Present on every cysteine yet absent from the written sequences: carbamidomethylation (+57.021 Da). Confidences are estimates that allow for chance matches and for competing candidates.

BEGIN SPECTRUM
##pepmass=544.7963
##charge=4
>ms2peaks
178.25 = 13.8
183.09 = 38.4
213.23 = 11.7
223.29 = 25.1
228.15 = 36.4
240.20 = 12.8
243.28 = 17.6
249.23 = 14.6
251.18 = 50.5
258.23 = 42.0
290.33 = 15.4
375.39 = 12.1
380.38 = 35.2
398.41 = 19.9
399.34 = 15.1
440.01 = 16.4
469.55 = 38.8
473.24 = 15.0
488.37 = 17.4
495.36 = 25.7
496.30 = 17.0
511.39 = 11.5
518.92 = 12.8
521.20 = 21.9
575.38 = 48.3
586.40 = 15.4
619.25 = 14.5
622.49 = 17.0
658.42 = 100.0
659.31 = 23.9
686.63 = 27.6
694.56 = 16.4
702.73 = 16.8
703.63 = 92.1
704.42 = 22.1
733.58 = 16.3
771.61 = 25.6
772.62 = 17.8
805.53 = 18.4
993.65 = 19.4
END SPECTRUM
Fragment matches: 375.39 = y3 | 488.37 = y4 | 575.38 = y5 | 704.42 = y6 | 805.53 = y7 | 703.63 = y12++ | 469.55 = y12+++ | 251.18 = b2 | 398.41 = b3 | 495.36 = b4 | 658.42 = b5 | 771.61 = b6 | 622.49 = b10++ | 686.63 = b11++ | 258.23 = y2-H2O | 694.56 = y12-H2O++ | 380.38 = b3-H2O | 223.29 = a2 | 659.31 = b5 13C
Proposed sequence: HLFPYITKDKQTESLVEK [0.99]
Modified residues: none
Molecular formula: C100H158N24O30
Precursor mass error: -0.7 ppm
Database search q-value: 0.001
Neutral mass: 2175.156 Da
Order taken from the database: H1-L2, T7-K10, V16-K18

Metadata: Source organism: Gallus gallus. The digest was prepared with trypsin. The mass spectrometer used for acquisition was LTQ Orbitrap Velos. Fragment m/z values are accurate only to about 0.5.